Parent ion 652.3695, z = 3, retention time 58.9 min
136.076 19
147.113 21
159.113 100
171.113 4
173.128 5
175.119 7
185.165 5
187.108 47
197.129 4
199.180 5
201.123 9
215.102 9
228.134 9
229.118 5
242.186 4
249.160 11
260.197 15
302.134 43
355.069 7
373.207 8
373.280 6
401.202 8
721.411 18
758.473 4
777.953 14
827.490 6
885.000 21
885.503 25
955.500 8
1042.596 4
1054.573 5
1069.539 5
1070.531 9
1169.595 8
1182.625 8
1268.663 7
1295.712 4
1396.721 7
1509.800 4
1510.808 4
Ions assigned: 147.113 (y(1)), 159.113 (a(2)), 171.113 (int IG), 187.108 (b(2)), 201.123 (int LD-CO), 215.102 (int VD), 228.134 (int VQ), 229.118 (int LD), 242.186 (y(2)-H2O), 260.197 (y(2)), 302.134 (b(3)), 373.207 (a(4)), 373.280 (y(3)), 401.202 (b(4)), 721.411 (y(12)++), 777.953 (y(13)++), 827.490 (y(14)++), 885.000 (y(15)++), 885.503 (y(15)++ iso1)
Interpretation: SVDVIGWRLDDVVQLIK
Conf.: 99%
Not ruled out: none in contention
Formula: C89H147N23O26
Precursor error: -1.1 ppm
Share of listed intensity explained: 73%
Bond coverage: 7 of 16
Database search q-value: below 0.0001
From protein: Tail-specific protease (prc, B6ELC6)
Species: Aliivibrio salmonicida

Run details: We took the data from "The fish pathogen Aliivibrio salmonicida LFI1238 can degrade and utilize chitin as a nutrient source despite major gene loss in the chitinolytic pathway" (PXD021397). The sample was obtained from Aliivibrio salmonicida LFI1238. Conditions of this sample: strain: LFI1238; medium: minimal medium with 1% beta-chitin as sole carbon source; time: mid-exponential phase. Cleavage enzyme: trypsin. The instrument was Q Exactive, and the fragmentation method was HCD.